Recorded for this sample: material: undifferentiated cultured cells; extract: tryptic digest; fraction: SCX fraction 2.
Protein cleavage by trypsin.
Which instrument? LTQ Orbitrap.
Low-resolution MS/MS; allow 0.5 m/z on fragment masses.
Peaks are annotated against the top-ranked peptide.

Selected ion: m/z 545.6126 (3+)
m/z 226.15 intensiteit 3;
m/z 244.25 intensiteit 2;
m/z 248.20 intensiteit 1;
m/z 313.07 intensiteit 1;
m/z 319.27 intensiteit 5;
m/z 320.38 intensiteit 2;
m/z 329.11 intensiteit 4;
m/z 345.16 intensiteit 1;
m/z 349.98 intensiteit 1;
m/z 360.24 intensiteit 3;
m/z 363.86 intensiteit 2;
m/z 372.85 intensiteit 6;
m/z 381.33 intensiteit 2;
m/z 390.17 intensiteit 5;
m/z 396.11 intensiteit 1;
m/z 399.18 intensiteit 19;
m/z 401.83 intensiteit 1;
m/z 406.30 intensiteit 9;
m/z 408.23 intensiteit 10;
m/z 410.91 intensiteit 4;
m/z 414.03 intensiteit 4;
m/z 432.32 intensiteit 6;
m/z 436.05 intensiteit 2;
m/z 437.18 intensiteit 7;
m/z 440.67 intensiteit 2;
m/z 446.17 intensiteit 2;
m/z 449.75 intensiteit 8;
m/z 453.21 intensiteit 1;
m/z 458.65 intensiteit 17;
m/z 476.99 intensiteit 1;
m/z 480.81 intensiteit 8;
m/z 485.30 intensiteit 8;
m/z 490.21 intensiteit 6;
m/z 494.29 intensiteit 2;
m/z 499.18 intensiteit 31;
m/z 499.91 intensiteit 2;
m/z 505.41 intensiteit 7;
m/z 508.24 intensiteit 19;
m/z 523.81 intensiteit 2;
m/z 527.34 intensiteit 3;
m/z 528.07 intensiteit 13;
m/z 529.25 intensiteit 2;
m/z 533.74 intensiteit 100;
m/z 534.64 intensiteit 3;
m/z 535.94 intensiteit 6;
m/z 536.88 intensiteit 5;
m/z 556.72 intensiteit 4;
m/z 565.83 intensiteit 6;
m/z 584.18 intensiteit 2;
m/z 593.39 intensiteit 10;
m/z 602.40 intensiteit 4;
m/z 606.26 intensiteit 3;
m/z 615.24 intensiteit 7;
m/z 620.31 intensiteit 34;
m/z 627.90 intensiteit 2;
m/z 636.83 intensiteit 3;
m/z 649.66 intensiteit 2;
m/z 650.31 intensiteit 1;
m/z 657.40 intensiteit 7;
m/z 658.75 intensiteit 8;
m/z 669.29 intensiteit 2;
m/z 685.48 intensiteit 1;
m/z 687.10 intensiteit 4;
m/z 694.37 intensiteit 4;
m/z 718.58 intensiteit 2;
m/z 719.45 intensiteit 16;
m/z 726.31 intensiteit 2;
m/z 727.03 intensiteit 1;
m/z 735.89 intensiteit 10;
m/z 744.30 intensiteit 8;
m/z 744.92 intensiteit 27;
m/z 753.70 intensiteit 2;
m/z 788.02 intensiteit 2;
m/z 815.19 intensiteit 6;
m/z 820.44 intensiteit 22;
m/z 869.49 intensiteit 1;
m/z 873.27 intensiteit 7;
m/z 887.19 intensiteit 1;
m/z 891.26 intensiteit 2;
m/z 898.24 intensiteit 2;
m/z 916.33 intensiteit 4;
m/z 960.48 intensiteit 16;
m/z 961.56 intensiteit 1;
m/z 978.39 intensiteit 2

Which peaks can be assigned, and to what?
b(2)-H2O at 226.15; b(2) at 244.25; y(3) at 319.27; b(8)-H2O^2 at 399.18; y(4) at 406.30; b(8)^2 at 408.23; y(8)^2 at 410.91; b(4) at 432.32; b(9)-H2O^2 at 449.75; b(9)^2 at 458.65; b(10)-H2O^2 at 499.18; y(5) at 505.41; b(10)^2 at 508.24; b(11)^2 at 565.83; y(12)-H2O^2 at 593.39; y(6) at 620.31; b(6) at 657.40; b(14)^2 at 694.37; y(7) at 719.45; b(15)-H2O^2 at 735.89; b(7) at 744.30; b(15)^2 or y(15)-H2O^2 at 744.92; y(8) at 820.44

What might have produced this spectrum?
- KDTSPQSATVDVSATK (secure)

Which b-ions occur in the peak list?
b2, b4, b6, b7, b8, b9, b10, b11 and b14.

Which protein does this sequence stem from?
Protein TIC 40, chloroplastic (Os04g0439900, Q0JD02), residues 177 to 192; the same sequence is also encoded elsewhere (other genes: 1).

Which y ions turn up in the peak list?
y3, y4, y5, y6, y7 and y8.